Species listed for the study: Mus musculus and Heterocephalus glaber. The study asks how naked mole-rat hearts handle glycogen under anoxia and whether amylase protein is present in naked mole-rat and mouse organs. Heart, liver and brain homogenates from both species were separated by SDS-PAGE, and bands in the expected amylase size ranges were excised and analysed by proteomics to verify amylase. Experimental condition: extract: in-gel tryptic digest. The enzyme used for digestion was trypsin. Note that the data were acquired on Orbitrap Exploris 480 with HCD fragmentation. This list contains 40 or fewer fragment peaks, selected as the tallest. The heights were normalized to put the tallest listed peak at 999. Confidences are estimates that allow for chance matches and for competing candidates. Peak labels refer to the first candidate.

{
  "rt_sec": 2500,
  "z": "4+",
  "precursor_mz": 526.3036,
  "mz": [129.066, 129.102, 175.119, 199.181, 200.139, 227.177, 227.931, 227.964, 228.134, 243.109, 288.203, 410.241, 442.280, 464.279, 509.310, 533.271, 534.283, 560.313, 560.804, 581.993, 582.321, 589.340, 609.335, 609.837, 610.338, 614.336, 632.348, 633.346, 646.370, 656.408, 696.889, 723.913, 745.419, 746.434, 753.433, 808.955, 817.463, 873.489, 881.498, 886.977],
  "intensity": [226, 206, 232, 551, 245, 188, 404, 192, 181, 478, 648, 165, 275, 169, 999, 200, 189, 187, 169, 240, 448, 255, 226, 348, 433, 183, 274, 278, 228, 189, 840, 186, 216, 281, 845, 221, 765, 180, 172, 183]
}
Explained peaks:
- y1 +R, 175.119
- y2 +L, 288.203
- y4 +PG, 442.280
- y6 +TL, 656.408
- y8^2+ +RD, 464.279
- y10^2+ +HI, 589.340
- y11^2+ +N, 646.370
- y12^2+ +T, 696.889
- y13^2+ +L, 753.433
- y14^2+ +Q, 817.463
- y15^2+ +Q, 881.498
- b2 +IL, 227.177
- y14-17^2+, 808.955
- a2, 199.181
- int(LN-28), 200.139
- int(LN), 228.134
- int(NQ), 243.109
Peptide: ILNQQLTNHIRDTLPGLR
Match probability: 99%
Calculated monoisotopic mass: 2101.1756 Da
Mass error: +4.6 ppm
Explained intensity: 50%
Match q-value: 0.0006
Observed mass: 2101.185 Da
Residues the ladder does not order: H9-I10, R11-D12, T13-L14, P15-G16